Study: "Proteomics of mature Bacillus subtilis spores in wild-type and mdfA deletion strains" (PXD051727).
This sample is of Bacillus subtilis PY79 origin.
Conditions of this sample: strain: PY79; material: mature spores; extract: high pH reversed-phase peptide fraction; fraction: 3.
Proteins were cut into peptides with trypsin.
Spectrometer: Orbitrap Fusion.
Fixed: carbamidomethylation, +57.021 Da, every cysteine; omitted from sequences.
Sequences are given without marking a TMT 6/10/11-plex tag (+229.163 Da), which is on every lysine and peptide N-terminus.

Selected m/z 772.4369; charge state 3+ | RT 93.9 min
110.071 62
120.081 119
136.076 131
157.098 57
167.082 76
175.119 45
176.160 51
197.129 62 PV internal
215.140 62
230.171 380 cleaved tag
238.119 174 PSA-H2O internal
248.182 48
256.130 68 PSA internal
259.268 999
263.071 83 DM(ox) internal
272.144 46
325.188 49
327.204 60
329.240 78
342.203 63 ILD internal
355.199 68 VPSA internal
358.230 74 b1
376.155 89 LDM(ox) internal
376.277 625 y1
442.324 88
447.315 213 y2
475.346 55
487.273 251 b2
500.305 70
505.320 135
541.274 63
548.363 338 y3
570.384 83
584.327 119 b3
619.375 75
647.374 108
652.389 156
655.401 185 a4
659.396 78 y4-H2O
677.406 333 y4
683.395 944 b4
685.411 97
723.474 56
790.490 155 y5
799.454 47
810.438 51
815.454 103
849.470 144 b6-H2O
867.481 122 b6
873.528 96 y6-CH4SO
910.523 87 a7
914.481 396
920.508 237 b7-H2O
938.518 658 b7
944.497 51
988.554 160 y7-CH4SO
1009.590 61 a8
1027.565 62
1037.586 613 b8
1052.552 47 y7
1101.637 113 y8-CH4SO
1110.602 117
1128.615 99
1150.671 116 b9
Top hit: QEPVPSAVILDM(ox)LETAK - 0.99
Mods: oxidation on M12
Precursor mass error: +1.2 ppm
Share of listed intensity explained: 64%
Bonds covered: 14 of 16
Source protein: Putative NAD(P)H nitroreductase YfhC (yfhC, O31571)
Protein's organism: Bacillus subtilis
Precursor neutral mass: 2314.289 Da
Order taken from the database: P5-S6, D11-M12